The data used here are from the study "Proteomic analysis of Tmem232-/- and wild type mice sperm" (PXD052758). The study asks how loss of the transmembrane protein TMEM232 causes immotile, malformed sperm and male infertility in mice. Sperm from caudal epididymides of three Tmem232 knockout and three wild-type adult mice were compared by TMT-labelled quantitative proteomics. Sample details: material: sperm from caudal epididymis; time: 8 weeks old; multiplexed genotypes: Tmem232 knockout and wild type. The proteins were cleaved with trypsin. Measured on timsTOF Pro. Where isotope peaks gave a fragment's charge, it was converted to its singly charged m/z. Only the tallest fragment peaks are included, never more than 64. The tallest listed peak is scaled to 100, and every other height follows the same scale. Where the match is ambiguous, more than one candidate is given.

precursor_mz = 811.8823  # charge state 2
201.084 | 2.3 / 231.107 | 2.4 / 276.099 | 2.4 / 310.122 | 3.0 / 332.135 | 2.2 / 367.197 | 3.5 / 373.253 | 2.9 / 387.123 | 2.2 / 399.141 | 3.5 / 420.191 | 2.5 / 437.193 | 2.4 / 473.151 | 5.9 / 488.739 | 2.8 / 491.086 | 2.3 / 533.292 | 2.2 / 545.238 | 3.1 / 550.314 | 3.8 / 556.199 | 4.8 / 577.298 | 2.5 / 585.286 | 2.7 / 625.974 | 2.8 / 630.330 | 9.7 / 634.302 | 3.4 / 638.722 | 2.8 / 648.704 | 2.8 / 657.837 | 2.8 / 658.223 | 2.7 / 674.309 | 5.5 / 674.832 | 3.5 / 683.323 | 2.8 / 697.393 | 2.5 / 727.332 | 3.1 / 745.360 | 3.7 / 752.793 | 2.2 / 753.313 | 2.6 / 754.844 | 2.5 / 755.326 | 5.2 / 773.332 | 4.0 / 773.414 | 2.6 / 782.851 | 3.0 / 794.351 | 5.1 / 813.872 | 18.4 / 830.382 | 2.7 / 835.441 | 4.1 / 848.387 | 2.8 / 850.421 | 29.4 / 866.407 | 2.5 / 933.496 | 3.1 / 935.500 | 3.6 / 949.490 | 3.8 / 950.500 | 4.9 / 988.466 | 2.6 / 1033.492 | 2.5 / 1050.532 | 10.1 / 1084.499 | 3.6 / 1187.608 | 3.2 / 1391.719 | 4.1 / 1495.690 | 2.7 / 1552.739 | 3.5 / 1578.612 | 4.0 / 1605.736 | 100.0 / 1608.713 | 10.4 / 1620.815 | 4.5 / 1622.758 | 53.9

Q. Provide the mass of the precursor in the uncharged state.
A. With 1.00728 as the proton mass, (m/z − 1.00728) × 2 = 1621.750 Da.

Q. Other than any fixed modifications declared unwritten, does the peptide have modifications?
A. Yes. Mods: carbamidomethylation on C3 and carbamidomethylation on C10.

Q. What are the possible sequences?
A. QFC[Carbamidomethyl]HTVGYPC[Carbamidomethyl]VVR
Reliability: 99%

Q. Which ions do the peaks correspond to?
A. {"850.42": "y7", "1050.53": "y9", "630.33": "y5", "674.31": "y11^2+", "755.33": "b6-18", "556.20": "b4-17", "773.33": "b6", "949.49": "y8", "399.14": "internal-C[Carbamidomethyl]HT", "1187.61": "y10", "373.25": "y3", "585.29": "y10-18^2+", "1033.49": "y9-17", "533.29": "y4"}

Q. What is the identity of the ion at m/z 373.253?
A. m/z 373.253 is y3: the last 3 residues (VVR), charge 1+.

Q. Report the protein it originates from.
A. Multifunctional protein CAD (Cad, B2RQC6), residues 1076 to 1088.

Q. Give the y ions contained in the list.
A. y3, y4, y5, y7, y8, y9, y10 and y11.

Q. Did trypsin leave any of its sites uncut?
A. None present.